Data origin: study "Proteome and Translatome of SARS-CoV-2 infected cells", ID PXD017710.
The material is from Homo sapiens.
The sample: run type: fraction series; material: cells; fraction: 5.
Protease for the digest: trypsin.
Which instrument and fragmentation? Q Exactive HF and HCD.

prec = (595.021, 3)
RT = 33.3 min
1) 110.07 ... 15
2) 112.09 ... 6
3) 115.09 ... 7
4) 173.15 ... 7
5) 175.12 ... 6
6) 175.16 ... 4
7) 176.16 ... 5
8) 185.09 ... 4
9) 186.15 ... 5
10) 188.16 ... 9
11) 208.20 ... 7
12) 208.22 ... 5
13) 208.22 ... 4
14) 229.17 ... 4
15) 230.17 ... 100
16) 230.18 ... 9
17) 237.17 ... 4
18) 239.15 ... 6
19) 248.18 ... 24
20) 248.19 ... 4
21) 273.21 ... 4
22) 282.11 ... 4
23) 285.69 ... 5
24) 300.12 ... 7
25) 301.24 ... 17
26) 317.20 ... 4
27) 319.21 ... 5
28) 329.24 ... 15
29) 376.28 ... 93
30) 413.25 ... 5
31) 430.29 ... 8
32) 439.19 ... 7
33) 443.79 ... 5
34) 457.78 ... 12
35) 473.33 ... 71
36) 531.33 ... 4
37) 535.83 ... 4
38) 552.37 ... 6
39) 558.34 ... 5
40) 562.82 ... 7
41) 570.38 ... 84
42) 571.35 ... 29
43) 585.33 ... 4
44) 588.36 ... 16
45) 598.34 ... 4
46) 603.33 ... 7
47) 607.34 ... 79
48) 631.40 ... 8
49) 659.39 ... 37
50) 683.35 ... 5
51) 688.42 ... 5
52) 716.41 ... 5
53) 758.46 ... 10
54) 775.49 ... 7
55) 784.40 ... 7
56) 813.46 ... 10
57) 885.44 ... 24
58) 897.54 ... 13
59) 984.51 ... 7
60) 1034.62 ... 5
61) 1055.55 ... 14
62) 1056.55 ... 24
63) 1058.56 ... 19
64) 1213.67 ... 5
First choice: (tmt)-VTTGAVRPSDPPK(tmt) (almost certain, 99%)
Molecular formula: C73[13C]8H137N19[15N]2O23
Monoisotopic mass: 1782.0405 Da
Matched intensity: 64%
Bonds covered: 10 of 12
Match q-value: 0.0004
Protein: Sickle tail protein homolog (KIAA1217, Q5T5P2)
Protein positions: 1205-1217
Species: Homo sapiens
Stretches of unproven order: P8-D10
Ions assigned: 376.28 (y1), 473.33 (y2), 237.17 (y2^2), 570.38 (y3), 285.69 (y3^2), 329.24 (b1), 430.29 (b2), 531.33 (b3), 588.36 (b4), 659.39 (b5), 758.46 (b6), 457.78 (b7^2), 1213.67 (b10), 607.34 (b10^2), 552.37 (y3-H2O), 897.54 (b7-NH3), 598.34 (b10-H2O^2), 301.24 (a1), 631.40 (a5), 185.09 (int(PS)), 282.11 (int(PSD-H2O)), 300.12 (int(PSD)), 112.09 (imm. R-NH3), 230.17 (cleaved tag)